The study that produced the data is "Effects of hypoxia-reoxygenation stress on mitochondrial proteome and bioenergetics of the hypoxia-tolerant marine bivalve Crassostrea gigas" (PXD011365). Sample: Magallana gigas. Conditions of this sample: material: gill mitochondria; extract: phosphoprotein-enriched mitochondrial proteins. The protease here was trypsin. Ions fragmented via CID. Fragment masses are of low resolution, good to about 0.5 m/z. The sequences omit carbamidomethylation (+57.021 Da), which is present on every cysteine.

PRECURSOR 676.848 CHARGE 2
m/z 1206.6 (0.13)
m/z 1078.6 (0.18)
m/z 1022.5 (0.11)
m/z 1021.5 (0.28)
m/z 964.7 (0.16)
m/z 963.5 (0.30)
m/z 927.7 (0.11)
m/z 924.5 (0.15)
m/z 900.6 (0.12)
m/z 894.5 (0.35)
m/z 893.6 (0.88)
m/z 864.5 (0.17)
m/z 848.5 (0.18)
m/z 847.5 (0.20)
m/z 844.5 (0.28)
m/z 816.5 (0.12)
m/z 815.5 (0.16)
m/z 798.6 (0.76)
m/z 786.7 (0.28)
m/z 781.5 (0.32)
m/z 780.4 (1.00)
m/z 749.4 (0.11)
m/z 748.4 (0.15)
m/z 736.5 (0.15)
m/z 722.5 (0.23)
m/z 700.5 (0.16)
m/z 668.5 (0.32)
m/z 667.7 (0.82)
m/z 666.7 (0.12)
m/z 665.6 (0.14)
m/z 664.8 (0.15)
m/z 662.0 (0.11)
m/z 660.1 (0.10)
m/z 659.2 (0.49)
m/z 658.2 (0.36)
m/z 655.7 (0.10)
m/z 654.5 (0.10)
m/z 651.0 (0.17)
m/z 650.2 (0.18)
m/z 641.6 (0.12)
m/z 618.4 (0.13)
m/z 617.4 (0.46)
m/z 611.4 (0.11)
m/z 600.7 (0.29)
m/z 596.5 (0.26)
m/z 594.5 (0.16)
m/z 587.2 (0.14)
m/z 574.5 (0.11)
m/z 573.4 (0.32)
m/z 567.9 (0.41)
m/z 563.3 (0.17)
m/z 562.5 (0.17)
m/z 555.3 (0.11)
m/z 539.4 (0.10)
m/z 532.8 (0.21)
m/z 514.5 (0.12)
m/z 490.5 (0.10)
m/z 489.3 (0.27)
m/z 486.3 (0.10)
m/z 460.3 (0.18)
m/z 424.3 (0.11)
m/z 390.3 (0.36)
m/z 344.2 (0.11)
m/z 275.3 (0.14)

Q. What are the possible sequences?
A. MSLQLYQVDQK
ID confidence: confident

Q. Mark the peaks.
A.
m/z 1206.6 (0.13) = b10
m/z 1078.6 (0.18) = b9
m/z 1022.5 (0.11) = y8 isotope
m/z 1021.5 (0.28) = y8
m/z 964.7 (0.16) = b8 isotope
m/z 963.5 (0.30) = b8
m/z 927.7 (0.11) = unassigned
m/z 924.5 (0.15) = unassigned
m/z 900.6 (0.12) = unassigned
m/z 894.5 (0.35) = y7 isotope
m/z 893.6 (0.88) = y7
m/z 864.5 (0.17) = b7
m/z 848.5 (0.18) = unassigned
m/z 847.5 (0.20) = b7-NH3
m/z 844.5 (0.28) = unassigned
m/z 816.5 (0.12) = unassigned
m/z 815.5 (0.16) = unassigned
m/z 798.6 (0.76) = unassigned
m/z 786.7 (0.28) = unassigned
m/z 781.5 (0.32) = y6 isotope
m/z 780.4 (1.00) = y6
m/z 749.4 (0.11) = unassigned
m/z 748.4 (0.15) = unassigned
m/z 736.5 (0.15) = b6
m/z 722.5 (0.23) = unassigned
m/z 700.5 (0.16) = unassigned
m/z 668.5 (0.32) = unassigned
m/z 667.7 (0.82) = parent-H2O++
m/z 666.7 (0.12) = unassigned
m/z 665.6 (0.14) = unassigned
m/z 664.8 (0.15) = unassigned
m/z 662.0 (0.11) = unassigned
m/z 660.1 (0.10) = unassigned
m/z 659.2 (0.49) = unassigned
m/z 658.2 (0.36) = unassigned
m/z 655.7 (0.10) = unassigned
m/z 654.5 (0.10) = unassigned
m/z 651.0 (0.17) = unassigned
m/z 650.2 (0.18) = unassigned
m/z 641.6 (0.12) = unassigned
m/z 618.4 (0.13) = y5 isotope
m/z 617.4 (0.46) = y5
m/z 611.4 (0.11) = y10++
m/z 600.7 (0.29) = unassigned
m/z 596.5 (0.26) = unassigned
m/z 594.5 (0.16) = unassigned
m/z 587.2 (0.14) = unassigned
m/z 574.5 (0.11) = b5 isotope
m/z 573.4 (0.32) = b5
m/z 567.9 (0.41) = y9++
m/z 563.3 (0.17) = unassigned
m/z 562.5 (0.17) = unassigned
m/z 555.3 (0.11) = b5-H2O
m/z 539.4 (0.10) = unassigned
m/z 532.8 (0.21) = unassigned
m/z 514.5 (0.12) = unassigned
m/z 490.5 (0.10) = y4 isotope
m/z 489.3 (0.27) = y4
m/z 486.3 (0.10) = unassigned
m/z 460.3 (0.18) = b4
m/z 424.3 (0.11) = unassigned
m/z 390.3 (0.36) = y3
m/z 344.2 (0.11) = unassigned
m/z 275.3 (0.14) = y2